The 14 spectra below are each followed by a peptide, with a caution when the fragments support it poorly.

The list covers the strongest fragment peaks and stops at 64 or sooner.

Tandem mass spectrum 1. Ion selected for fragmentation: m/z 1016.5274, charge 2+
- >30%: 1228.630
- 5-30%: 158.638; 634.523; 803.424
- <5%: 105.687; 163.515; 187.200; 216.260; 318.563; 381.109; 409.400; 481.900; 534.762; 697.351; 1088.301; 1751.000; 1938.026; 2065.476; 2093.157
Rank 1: unassigned

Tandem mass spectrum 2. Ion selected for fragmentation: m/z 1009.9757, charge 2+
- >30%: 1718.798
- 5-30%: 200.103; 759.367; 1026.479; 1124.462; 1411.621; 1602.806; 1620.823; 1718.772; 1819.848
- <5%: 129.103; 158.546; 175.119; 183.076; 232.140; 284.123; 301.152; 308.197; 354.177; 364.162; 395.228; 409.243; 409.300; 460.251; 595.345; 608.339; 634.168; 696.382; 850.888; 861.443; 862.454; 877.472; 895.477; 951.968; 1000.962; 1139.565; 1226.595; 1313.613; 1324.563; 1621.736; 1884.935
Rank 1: AQTPPISSLPTS[+79.9663]PSDEVGR 0.90; alternatively AQTPPISSLPT[+79.9663]SPSDEVGR 0.10
Share of listed intensity explained: 84%
Labelled peaks (best match): 175.119 y1, 232.140 y2, 460.251 y4, 759.367 y7, 1124.462 y10, 1411.621 y13, 1621.736 y15, 1718.798 y16, 1819.848 y17, 200.103 b2, 301.152 b3, 608.339 b6, 1026.479 y10-H3PO4, 1139.565 y11-H3PO4, 1226.595 y12-H3PO4, 1620.823 y16-H3PO4, 861.443 y17-H3PO4++, 183.076 b2-NH3, 284.123 b3-NH3, 877.472 b9-H2O, 1000.962 precursor-H2O++, 308.197 internal PPI, 395.228 internal PPIS, 409.243 internal TPPI, 595.345 internal PPISSL

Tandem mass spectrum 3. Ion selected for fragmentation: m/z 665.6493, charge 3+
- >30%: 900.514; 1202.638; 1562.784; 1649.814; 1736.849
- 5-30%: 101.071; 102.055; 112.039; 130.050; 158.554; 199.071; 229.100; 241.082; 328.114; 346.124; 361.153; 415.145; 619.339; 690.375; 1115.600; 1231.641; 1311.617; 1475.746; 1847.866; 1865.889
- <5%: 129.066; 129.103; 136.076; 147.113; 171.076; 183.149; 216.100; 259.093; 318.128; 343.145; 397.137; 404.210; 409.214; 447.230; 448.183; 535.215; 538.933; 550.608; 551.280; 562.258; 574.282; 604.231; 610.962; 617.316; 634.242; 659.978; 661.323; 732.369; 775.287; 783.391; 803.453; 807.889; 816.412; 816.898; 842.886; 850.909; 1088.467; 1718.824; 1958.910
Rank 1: not identified

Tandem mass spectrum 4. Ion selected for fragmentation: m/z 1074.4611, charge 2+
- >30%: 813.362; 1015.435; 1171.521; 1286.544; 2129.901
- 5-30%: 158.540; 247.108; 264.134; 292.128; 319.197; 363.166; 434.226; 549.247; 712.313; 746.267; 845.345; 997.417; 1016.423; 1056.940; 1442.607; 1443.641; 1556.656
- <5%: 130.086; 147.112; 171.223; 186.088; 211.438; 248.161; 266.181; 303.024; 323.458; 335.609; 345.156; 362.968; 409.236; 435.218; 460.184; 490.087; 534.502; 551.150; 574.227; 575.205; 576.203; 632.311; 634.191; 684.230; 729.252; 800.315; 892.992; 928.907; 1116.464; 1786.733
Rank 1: QYANDNGVDGVW[+15.9949]TYDDATK 0.90
Share of listed intensity explained: 60%
Labelled peaks: 147.112 y1, 248.161 y2, 319.197 y3, 434.226 y4, 549.247 y5, 712.313 y6, 813.362 y7, 1015.435 y8, 1171.521 y10, 1286.544 y11, 928.907 y17++, 292.128 b2, 363.166 b3, 130.086 y1-NH3, 997.417 y8-H2O, 345.156 b3-H2O, 460.184 b4-NH3, 574.227 b5-H2O, 575.205 b5-NH3, 746.267 b7-NH3, 845.345 b8-NH3, 1116.464 b11-NH3, 264.134 a2, 186.088 internal AN

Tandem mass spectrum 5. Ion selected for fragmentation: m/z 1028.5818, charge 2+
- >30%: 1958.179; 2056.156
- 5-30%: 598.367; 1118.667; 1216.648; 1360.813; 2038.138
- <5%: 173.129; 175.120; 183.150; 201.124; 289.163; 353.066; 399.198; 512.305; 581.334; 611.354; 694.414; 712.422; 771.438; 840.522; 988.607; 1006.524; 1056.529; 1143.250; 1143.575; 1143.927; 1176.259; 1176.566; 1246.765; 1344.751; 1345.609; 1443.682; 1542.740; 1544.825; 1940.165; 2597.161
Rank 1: VPTTLSIKPLGAIS[+79.9663]PVLNR 0.85
Share of listed intensity explained: 53%
Labelled peaks: 175.120 y1, 289.163 y2, 598.367 y5, 1006.524 y9, 1216.648 y11, 1344.751 y12, 512.305 b5, 712.422 b7, 840.522 b8, 1118.667 y11-H3PO4, 1246.765 y12-H3PO4, 581.334 b6-H2O, 694.414 b7-H2O, 1360.813 b14-H3PO4, 2056.156 precursor

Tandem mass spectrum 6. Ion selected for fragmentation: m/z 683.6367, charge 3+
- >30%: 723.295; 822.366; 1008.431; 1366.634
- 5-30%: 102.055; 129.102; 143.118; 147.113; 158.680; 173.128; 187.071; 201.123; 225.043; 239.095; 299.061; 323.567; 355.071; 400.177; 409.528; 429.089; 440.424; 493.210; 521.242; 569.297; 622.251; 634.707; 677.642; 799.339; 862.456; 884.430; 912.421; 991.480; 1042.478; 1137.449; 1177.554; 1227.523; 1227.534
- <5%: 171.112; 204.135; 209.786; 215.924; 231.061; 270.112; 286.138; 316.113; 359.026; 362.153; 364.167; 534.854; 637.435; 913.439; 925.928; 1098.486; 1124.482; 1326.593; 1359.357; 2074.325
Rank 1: PKDIDDDLEGEVTEEC[+57.0215]GK 0.99
Share of listed intensity explained: 57%
Labelled peaks: 147.113 y1, 204.135 y2, 364.167 y3, 493.210 y4, 622.251 y5, 723.295 y6, 362.153 y6++, 822.366 y7, 1008.431 y9, 569.297 b5, 799.339 b7, 400.177 b7++, 912.421 b8, 521.242 b9++, 1098.486 b10, 1227.534 b11, 1326.593 b12, 129.102 y1-H2O, 677.642 precursor-H2O+++, 173.128 internal VT-CO, 187.071 internal EG, 201.123 internal VT, 231.061 internal DD, 286.138 internal GEV, 316.113 internal EGE, 102.055 imm. E

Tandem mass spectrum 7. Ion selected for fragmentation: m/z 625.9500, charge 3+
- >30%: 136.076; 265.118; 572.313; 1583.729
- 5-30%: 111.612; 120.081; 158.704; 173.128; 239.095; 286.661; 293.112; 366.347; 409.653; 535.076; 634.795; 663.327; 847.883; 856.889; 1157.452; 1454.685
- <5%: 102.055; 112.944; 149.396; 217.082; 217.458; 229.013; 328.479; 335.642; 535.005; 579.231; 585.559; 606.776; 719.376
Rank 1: YEEELEINDFPQTAR plus a sodium ion in place of a proton (+21.982 Da), site not determined 0.90
Labelled peaks: 572.313 y5, 286.661 y5++, 719.376 y6, 606.776 y10++, 663.327 y11++, 1454.685 y12, 1583.729 y13, 856.889 y14++, 293.112 b2, 1157.452 b9, 847.883 y14-H2O++, 265.118 a2, 102.055 imm. E, 120.081 imm. F, 136.076 imm. Y

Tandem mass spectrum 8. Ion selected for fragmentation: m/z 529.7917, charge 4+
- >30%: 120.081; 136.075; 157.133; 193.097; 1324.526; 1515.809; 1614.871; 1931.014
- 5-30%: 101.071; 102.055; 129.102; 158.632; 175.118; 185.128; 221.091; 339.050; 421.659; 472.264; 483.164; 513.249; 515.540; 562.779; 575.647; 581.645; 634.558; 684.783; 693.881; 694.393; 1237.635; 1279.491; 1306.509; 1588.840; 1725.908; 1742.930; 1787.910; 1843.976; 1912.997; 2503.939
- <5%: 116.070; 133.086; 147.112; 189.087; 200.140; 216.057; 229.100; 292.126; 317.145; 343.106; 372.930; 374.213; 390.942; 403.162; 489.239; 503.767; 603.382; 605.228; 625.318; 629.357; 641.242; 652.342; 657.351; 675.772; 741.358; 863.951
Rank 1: ALSTQVEELKDELVTQRR at M+1 0.90
Share of listed intensity explained: 44%
Labelled peaks: 175.118 y1, 629.357 y10++, 693.881 y11++, 1515.809 y12, 1614.871 y13, 1742.930 y14, 581.645 y14+++, 1843.976 y15, 1931.014 y16, 185.128 b2, 1725.908 y14-NH3, 1912.997 y16-H2O, 157.133 a2, 189.087 internal ST, 317.145 internal STQ, 101.071 imm. Q, 102.055 imm. E

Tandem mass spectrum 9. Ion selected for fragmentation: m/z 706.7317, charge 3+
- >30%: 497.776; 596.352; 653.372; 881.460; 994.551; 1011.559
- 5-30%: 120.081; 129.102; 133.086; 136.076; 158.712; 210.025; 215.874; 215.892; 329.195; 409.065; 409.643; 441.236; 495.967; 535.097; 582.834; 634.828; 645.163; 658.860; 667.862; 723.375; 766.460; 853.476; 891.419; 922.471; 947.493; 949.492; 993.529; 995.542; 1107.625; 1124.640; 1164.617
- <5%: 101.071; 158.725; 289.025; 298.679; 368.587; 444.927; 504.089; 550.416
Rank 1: RPPALGW[+31.9898]ALLGTSLGPGLGPR 0.35
Labelled peaks: 329.195 y3, 596.352 y6, 298.679 y6++, 653.372 y7, 766.460 y8, 853.476 y9, 1011.559 y11, 1124.640 y12, 881.460 b8, 441.236 b8++, 994.551 b9, 497.776 b9++, 1107.625 b10, 582.834 b11++, 993.529 y11-H2O, 667.862 b13-H2O++

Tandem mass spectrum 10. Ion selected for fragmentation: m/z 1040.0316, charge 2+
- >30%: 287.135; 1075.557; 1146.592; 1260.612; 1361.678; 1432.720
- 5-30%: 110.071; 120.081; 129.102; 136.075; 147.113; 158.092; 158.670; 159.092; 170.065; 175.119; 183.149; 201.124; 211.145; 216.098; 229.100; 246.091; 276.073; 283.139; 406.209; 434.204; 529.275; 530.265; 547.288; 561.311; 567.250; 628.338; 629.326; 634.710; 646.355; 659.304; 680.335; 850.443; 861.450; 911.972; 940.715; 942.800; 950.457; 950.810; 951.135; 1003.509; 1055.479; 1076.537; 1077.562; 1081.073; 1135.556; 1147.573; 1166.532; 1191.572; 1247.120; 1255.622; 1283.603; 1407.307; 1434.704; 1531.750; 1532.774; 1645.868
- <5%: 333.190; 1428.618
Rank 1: TNAFLVATNAPQAVLYNDR at M+1 0.85
Share of listed intensity explained: 49%
Labelled peaks: 175.119 y1, 567.250 y4, 680.335 y5, 850.443 y7, 1075.557 y9, 1146.592 y10, 1361.678 y12, 1432.720 y13, 216.098 b2, 287.135 b3, 434.204 b4, 547.288 b5, 646.355 b6, 158.092 y1-NH3, 529.275 b5-H2O, 530.265 b5-NH3, 628.338 b6-H2O, 629.326 b6-NH3, 406.209 a4, 283.139 internal NAP, 120.081 imm. F, 136.075 imm. Y

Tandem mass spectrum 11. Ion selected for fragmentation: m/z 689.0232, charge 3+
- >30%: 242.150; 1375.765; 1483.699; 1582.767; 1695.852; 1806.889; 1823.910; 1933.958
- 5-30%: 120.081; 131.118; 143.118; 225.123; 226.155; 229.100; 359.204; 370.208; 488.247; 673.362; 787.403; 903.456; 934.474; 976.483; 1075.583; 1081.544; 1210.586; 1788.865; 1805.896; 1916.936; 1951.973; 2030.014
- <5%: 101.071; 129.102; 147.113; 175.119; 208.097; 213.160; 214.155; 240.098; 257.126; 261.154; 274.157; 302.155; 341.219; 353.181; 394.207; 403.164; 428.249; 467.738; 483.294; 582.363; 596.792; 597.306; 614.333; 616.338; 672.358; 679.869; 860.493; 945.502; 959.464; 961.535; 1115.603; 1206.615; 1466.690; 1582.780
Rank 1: IQQLHPAN[+0.9840]AKTVEWDWK 0.30
Labelled peaks: 147.113 y1, 1582.767 y13, 1695.852 y14, 1823.910 y15, 1951.973 y16, 976.483 y16++, 242.150 b2, 370.208 b3, 483.294 b4, 359.204 b6++, 903.456 b8, 129.102 y1-H2O, 1805.896 y15-H2O, 1806.889 y15-NH3, 1933.958 y16-H2O, 225.123 b2-NH3, 353.181 b3-NH3, 214.155 a2, 257.126 internal QQ, 101.071 imm. Q

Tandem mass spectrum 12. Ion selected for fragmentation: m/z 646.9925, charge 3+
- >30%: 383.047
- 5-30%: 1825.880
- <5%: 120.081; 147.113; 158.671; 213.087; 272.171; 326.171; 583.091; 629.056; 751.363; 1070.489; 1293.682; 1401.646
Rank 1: IPDIVLW[+31.9898]PTC[+57.0215]HDDVVK 0.40
Labelled peaks: 147.113 y1, 1070.489 y9, 1401.646 y11, 1825.880 y15, 326.171 b3

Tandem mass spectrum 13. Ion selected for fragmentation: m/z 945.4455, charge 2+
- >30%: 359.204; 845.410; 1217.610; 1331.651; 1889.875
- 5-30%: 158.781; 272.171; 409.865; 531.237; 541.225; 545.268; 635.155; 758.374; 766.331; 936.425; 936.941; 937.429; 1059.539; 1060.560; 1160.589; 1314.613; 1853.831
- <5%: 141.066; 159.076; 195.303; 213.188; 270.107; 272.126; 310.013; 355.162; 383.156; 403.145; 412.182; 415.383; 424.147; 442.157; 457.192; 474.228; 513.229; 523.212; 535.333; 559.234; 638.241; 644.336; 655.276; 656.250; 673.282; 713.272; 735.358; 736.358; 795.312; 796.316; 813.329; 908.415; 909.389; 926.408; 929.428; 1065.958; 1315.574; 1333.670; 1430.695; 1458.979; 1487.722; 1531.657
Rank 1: GTEN[+0.9840]GVNGTLTSNVADSPR 0.99
Share of listed intensity explained: 78%
Labelled peaks: 272.171 y2, 359.204 y3, 474.228 y4, 545.268 y5, 644.336 y6, 758.374 y7, 845.410 y8, 1059.539 y10, 1160.589 y11, 1217.610 y12, 1331.651 y13, 159.076 b2, 403.145 b4, 559.234 b6, 673.282 b7, 929.428 y9-NH3, 1314.613 y13-NH3, 908.415 y18-NH3++, 141.066 b2-H2O, 270.107 b3-H2O, 442.157 b5-H2O, 541.225 b6-H2O, 656.250 b7-NH3, 713.272 b8-NH3, 813.329 b9-H2O, 926.408 b10-H2O, 531.237 a6, 936.941 precursor-NH3++, 1889.875 precursor, 272.126 internal N[+0.9840]GV

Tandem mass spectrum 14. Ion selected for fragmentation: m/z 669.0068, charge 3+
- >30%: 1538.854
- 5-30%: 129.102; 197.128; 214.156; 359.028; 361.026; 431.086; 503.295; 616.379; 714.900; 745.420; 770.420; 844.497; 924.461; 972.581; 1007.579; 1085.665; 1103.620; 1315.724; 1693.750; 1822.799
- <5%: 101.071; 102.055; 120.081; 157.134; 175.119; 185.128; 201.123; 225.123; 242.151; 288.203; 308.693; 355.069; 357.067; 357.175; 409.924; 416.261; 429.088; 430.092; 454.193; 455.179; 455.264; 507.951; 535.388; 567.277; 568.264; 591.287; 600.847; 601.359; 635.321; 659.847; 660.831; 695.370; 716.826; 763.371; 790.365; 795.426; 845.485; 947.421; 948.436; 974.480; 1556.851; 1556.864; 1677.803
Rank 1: LDVSIEM[+15.9949]PEELDISQLR at M+2 0.80
Labelled peaks: 175.119 y1, 288.203 y2, 416.261 y3, 503.295 y4, 616.379 y5, 308.693 y5++, 844.497 y7, 201.123 a2, 101.071 imm. Q, 102.055 imm. E

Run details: Organism of origin: Homo sapiens. Protease for the digest: trypsin. MS used: Q Exactive Plus. Fragment m/z values are singly charged equivalents where a charge could be assigned, and as recorded otherwise.